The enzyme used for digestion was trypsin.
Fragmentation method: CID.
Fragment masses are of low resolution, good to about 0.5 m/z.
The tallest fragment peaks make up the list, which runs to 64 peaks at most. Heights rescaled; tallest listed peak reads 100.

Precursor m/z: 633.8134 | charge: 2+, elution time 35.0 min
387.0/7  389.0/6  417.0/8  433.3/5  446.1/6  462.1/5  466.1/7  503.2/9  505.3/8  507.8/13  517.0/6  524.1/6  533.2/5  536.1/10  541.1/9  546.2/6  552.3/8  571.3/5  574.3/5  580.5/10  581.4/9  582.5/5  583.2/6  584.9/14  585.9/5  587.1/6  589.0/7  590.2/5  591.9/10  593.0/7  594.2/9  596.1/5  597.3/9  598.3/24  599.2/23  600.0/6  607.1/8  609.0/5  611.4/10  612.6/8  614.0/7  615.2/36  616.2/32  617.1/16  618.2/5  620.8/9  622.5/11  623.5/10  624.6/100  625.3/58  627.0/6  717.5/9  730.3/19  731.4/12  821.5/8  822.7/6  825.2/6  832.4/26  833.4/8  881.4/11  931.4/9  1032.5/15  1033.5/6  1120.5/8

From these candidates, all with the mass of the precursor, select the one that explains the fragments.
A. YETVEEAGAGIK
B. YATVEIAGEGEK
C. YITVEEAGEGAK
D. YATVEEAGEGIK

The answer is YATVEEAGEGIK, option D. A count of matched b and y ions gives 4 for A, 10 for B, 2 for C and 12 for D.

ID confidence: 0.99
Fragment ions: 446.1: y4 | 503.2: y5 | 517.0: y10^2+ | 536.1: a5 | 546.2: b5-H2O | 574.3: y6 | 624.6: parent-H2O^2+ | 821.5: b8 | 822.7: b8 iso1 | 832.4: y8 | 833.4: y8 iso1 | 931.4: y9 | 1032.5: y10 | 1033.5: y10 iso1 | 1120.5: b11